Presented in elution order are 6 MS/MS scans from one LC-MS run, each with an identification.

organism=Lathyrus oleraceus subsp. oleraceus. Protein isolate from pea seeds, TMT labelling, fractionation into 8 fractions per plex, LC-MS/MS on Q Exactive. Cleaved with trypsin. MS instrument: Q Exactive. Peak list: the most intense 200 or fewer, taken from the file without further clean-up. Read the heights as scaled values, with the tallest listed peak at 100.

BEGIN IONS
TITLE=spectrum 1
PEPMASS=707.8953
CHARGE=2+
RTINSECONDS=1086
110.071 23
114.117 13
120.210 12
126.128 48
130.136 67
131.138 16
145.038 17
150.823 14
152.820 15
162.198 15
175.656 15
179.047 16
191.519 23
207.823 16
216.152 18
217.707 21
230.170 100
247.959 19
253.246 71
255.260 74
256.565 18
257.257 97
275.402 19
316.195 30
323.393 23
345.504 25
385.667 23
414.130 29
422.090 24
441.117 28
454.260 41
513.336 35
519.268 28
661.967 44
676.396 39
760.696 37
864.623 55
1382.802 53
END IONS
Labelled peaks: 230.170 is intact tag; 130.136 is reporter ion; 126.128 is reporter ion; 454.260 is b2; 676.396 is y3; 513.336 is y2; 110.071 is immonium H; 131.138 is reporter ion
ID: (tmt)-SHAVDYHK(tmt) - 90%
Chemical formula: C58[13C]8H101N15[15N]2O17
Intensity explained: 29%
Neutral mass: 1413.776 Da

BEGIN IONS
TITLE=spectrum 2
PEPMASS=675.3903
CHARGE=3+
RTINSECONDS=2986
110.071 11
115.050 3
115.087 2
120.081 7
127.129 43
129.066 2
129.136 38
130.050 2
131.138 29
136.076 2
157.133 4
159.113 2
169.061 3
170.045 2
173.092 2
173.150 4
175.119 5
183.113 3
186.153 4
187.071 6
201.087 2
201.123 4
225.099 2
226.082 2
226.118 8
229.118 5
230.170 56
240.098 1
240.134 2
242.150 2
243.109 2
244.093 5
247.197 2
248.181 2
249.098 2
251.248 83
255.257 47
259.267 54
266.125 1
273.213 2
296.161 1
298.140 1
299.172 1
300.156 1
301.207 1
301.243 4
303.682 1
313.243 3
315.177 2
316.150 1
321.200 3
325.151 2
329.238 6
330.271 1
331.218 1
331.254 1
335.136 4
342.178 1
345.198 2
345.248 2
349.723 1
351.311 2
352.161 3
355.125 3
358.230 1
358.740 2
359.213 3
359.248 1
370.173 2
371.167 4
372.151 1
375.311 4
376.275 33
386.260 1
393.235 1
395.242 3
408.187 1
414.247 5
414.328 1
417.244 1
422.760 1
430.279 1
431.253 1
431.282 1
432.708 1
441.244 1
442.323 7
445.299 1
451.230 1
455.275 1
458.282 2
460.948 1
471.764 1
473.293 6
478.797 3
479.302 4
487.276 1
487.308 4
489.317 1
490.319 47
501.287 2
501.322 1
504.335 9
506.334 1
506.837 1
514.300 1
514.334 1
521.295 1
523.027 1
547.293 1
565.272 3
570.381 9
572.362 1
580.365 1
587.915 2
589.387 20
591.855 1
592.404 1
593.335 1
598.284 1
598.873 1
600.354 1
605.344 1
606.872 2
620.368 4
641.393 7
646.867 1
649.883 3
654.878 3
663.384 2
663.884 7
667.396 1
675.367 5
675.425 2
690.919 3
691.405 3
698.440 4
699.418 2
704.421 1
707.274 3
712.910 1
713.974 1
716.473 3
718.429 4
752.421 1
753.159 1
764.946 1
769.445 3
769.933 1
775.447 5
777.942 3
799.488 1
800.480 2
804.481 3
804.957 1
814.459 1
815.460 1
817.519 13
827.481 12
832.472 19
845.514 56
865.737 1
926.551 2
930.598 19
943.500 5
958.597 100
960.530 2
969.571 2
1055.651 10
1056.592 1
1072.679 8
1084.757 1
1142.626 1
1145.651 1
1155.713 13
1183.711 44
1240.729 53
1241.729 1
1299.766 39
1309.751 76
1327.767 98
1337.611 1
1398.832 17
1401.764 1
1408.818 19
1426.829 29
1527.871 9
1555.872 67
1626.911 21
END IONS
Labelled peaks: 230.170 is intact tag; 127.129 is reporter ion; 129.136 is reporter ion; 376.275 is y1; 131.138 is reporter ion; 827.481 is b5; 110.071 is immonium H; 504.335 is y2; 570.381 is b3; 442.323 is b2; 641.393 is y3; 329.238 is b1; 698.440 is b4; 301.243 is a1; 487.308 is y2-17; 321.200 is y3^2; 769.445 is y4; 926.551 is b6; 969.571 is y6; 799.488 is a5; 1142.626 is b8; 752.421 is y4-17; 414.328 is a2; 359.248 is y1-17
ID: (tmt)-VLQQEVESLQHQK(tmt) - 90%
Chemical formula: C83[13C]8H152N22[15N]2O27
Intensity explained: 18%
Neutral mass: 2023.149 Da

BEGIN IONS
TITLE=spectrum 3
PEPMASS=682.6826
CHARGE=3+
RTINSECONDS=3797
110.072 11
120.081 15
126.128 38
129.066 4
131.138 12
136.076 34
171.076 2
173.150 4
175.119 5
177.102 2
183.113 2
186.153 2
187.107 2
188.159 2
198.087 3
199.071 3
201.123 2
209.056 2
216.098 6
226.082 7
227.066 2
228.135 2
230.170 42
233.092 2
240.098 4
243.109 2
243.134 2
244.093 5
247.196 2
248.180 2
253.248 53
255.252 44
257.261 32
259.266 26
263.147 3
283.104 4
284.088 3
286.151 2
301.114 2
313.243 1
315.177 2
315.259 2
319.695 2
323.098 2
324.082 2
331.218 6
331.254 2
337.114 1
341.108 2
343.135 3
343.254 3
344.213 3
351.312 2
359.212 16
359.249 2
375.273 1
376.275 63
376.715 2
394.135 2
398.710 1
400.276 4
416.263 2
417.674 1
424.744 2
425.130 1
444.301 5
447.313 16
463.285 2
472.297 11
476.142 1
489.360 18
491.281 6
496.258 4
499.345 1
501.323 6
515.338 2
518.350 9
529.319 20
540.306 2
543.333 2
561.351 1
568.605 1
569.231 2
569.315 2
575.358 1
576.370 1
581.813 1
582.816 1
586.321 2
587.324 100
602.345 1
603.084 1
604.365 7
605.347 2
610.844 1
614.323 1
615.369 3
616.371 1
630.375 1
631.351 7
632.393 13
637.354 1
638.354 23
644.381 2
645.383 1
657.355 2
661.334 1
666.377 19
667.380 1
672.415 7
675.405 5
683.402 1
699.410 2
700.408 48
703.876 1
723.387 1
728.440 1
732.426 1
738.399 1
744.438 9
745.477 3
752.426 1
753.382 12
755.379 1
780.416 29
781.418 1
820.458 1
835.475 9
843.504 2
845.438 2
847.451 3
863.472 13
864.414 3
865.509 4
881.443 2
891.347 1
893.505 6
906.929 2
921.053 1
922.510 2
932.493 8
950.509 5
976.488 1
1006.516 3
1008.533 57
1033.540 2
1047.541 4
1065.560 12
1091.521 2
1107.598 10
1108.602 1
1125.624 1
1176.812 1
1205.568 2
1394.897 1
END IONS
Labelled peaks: 587.324 is b3; 376.275 is y1; 700.408 is b4; 230.170 is intact tag; 126.128 is reporter ion; 136.076 is immonium Y; 638.354 is y3; 489.360 is y2; 359.212 is b1; 863.472 is b5; 131.138 is reporter ion; 753.382 is y4; 472.297 is b2; 835.475 is a5; 932.493 is b6-18; 672.415 is a4; 331.218 is a1; 950.509 is b6; 444.301 is a2; 864.414 is y5-17; 1033.540 is b7-18; 881.443 is y5; 569.315 is b3-18; 922.510 is a6; 359.249 is y1-17
ID: [+229.1629]-EIDLYSTNQDC[+45.9877]IK[+229.1629] - 90%
Neutral mass: 2045.026 Da

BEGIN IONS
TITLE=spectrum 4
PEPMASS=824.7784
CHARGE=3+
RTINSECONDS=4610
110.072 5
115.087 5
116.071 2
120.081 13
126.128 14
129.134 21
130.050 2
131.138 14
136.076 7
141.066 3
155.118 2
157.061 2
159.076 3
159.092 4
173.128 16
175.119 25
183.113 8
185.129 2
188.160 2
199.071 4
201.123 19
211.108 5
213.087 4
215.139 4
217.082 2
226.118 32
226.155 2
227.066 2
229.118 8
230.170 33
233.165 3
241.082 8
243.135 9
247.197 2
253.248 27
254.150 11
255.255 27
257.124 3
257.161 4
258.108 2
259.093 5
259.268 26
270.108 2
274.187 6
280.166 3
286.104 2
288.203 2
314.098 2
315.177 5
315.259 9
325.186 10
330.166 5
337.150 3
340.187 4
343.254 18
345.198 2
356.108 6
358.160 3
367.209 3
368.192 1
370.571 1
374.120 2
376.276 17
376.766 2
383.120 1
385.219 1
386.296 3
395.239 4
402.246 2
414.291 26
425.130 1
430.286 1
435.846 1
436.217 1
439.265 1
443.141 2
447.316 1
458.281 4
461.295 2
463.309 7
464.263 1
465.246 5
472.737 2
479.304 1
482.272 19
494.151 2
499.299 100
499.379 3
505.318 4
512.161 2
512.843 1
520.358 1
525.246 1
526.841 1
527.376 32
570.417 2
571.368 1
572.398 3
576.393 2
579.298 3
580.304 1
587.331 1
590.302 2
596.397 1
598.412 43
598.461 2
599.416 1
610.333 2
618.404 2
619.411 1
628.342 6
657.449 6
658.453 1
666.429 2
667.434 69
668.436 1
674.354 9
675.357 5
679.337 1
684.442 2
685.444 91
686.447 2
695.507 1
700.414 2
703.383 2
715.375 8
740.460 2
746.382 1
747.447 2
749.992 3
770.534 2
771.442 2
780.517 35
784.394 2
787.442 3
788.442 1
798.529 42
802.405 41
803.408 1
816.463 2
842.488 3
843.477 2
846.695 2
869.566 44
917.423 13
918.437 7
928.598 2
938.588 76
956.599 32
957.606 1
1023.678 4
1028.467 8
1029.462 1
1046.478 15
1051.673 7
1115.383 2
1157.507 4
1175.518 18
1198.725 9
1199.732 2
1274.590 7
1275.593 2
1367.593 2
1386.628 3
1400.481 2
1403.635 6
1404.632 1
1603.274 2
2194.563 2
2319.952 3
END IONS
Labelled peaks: 499.299 is y4; 685.444 is b5; 938.588 is b8-18; 667.434 is b5-18; 869.566 is b7; 598.412 is b4; 798.529 is b6; 802.405 is y7; 780.517 is b6-18; 230.170 is intact tag; 226.118 is int PQ; 527.376 is b3; 956.599 is b8; 414.291 is b2; 175.119 is y1; 129.134 is reporter ion; 201.123 is int SL; 482.272 is y4-17; 1175.518 is y10; 343.254 is b1; 173.128 is int SL-28; 1046.478 is y9; 131.138 is reporter ion; 126.128 is reporter ion; 325.186 is int PQV; 243.135 is int IE; 1198.725 is b10; 315.259 is a1; 715.375 is y6; 183.113 is int SL-18; 229.118 is int EV; 1028.467 is y9-18; 241.082 is int EE-18; 1274.590 is y11; 1051.673 is b9-18; 1403.635 is y12; 657.449 is a5; 356.108 is int EED-18; 628.342 is y5; 274.187 is y2; 259.093 is int EE; 330.166 is int SIE; 211.108 is int EV-18; 257.161 is y2-17; 1157.507 is y10-18; 199.071 is int SE-18; 215.139 is int IE-28; 159.076 is int AS; 499.379 is a3; 141.066 is int AS-18; 386.296 is a2; 358.160 is int EVE; 374.120 is int EED; 570.417 is a4; 217.082 is int SE; 185.129 is int AL; 402.246 is y3; 784.394 is y7-18; 928.598 is a8; 770.534 is a6; 1275.593 is y11 iso1; 686.447 is b5 iso1; 1199.732 is b10 iso1; 610.333 is y5-18; 385.219 is y3-17; 1404.632 is y12 iso1; 1029.462 is y9-18 iso1; 668.436 is b5-18 iso1; 957.606 is b8 iso1; 599.416 is b4 iso1; 658.453 is a5 iso1; 803.408 is y7 iso1
ID: (tmt)-LALASLASIEVEEDSSEPQVR - 90%
Chemical formula: C103[13C]4H179N26[15N]O39
Intensity explained: 75%
Neutral mass: 2471.313 Da

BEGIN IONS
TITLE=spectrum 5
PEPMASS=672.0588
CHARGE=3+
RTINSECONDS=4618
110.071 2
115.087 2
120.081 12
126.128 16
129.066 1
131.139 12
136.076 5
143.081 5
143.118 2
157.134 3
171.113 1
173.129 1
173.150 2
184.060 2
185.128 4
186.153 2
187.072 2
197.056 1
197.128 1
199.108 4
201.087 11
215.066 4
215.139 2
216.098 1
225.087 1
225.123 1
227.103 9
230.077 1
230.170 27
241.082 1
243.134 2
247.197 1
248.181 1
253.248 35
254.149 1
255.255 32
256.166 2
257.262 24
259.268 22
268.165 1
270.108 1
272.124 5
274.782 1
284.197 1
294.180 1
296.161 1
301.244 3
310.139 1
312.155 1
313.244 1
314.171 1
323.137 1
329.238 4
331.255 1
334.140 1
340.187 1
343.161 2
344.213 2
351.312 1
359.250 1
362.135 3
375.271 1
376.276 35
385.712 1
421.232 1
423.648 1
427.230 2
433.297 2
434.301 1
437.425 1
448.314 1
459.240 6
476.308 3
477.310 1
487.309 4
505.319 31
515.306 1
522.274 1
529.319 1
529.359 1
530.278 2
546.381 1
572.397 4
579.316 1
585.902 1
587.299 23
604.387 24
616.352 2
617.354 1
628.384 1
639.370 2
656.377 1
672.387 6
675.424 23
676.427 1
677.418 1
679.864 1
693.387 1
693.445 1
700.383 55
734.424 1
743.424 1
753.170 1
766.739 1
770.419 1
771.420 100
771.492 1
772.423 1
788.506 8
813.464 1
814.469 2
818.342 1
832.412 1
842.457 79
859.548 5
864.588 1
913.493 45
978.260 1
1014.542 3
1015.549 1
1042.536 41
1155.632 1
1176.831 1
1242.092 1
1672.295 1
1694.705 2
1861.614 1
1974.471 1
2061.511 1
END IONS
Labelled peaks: 771.420 is b6; 842.457 is b7; 700.383 is b5; 913.493 is b8; 1042.536 is b9; 376.276 is y1; 505.319 is y2; 230.170 is intact tag; 604.387 is y3; 675.424 is y4; 587.299 is b4; 126.128 is reporter ion; 131.139 is reporter ion; 201.087 is int AE; 788.506 is y5; 459.240 is b2; 672.387 is a5; 143.081 is int AA; 272.124 is int AAE; 859.548 is y6; 185.128 is int LA; 487.309 is y2-18; 1014.542 is a9; 157.134 is int LA-28; 530.278 is b3; 215.139 is int EL-28; 243.134 is int EL; 344.213 is b1; 143.118 is int GL-28; 343.161 is int AAAE; 115.087 is int AA-28; 256.166 is int LAA; 187.072 is int DA; 359.250 is y1-17; 743.424 is a6; 171.113 is int GL; 314.171 is int AEL; 772.423 is b6 iso1; 129.066 is int AG; 225.123 is int EL-18; 296.161 is int AEL-18; 284.197 is int LAV; 294.180 is y3-17^2; 676.427 is y4 iso1; 1015.549 is a9 iso1
ID: (tmt)-NDAGLAAAELALAVEK(tmt) - 99%
Chemical formula: C83[13C]8H154N20[15N]2O28
Intensity explained: 71%
Neutral mass: 2013.155 Da

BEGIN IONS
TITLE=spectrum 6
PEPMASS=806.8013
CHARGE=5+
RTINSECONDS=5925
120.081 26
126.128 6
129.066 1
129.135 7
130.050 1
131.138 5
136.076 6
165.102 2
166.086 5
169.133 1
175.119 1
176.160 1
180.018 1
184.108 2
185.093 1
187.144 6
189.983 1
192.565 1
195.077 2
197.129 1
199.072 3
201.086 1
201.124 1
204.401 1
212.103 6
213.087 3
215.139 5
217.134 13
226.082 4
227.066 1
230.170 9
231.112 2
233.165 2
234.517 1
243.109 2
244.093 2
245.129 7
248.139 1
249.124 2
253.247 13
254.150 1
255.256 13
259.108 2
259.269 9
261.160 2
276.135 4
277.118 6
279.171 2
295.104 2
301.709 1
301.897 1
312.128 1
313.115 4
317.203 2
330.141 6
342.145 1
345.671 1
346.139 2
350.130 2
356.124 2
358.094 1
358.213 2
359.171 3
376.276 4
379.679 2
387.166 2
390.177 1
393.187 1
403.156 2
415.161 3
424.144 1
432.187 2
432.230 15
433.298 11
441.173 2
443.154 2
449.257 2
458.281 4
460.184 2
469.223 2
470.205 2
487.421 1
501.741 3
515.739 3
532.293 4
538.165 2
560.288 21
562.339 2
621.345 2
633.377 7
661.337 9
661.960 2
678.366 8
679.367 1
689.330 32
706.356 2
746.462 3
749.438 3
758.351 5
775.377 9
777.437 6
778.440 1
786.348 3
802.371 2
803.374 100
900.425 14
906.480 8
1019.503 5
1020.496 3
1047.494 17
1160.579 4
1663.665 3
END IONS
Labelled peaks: 433.298 is y2; 230.170 is intact tag; 678.366 is b4; 906.480 is b6; 633.377 is y4; 129.135 is reporter ion; 777.437 is b5; 126.128 is reporter ion; 136.076 is immonium Y; 131.138 is reporter ion; 376.276 is y1; 458.281 is b2; 746.462 is y5; 749.438 is a5; 562.339 is y3; 621.345 is b3; 778.440 is b5 iso1; 679.367 is b4 iso1
ID: (tmt)-LDYGVELQDTVM(ox)M(ox)GADYYQTESEIASLLAEGK(tmt) - 90%
Chemical formula: C170[13C]8H279N37[15N]2O62S2
Intensity explained: 16%
Neutral mass: 4028.970 Da